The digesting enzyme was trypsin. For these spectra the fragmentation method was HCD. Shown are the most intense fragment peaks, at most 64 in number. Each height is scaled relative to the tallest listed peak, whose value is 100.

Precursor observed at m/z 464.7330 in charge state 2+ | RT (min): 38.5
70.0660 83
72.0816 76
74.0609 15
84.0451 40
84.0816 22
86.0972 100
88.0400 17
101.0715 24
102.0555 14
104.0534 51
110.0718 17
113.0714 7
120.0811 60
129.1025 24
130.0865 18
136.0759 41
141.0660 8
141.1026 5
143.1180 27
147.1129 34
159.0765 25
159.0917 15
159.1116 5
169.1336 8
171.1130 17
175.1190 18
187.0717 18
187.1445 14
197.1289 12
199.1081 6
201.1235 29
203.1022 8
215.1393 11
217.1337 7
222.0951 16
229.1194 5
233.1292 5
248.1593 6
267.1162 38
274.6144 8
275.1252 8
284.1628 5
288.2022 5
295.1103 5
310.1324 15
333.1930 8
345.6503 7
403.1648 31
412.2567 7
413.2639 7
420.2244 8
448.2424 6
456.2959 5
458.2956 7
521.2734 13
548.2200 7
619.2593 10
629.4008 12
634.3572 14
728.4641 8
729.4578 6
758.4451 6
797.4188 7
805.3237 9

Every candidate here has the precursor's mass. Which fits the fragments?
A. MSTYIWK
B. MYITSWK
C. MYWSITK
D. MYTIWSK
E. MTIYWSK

Candidate B, MYITSWK. For the b and y ions, the match counts are 3 for A, 7 for B, 5 for C, 5 for D and 3 for E.

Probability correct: 99%
Interpreted peaks: immonium L/I 86.10, immonium M 104.05, immonium Y 136.08, a2 267.12, y1 147.11, y1-18 129.10, immonium K-17 84.08, y1-17 130.09, immonium T 74.06, immonium W 159.09, y5 634.36, y4 521.27, y2 333.19, y3 420.22, y6 797.42, b2 295.11
Probably co-isolated: HHASDAADAAQDAFDSVK/4 at m/z 464.71, with b2 275.13, y4 448.24, b5 548.22, b6 619.26, b8 805.32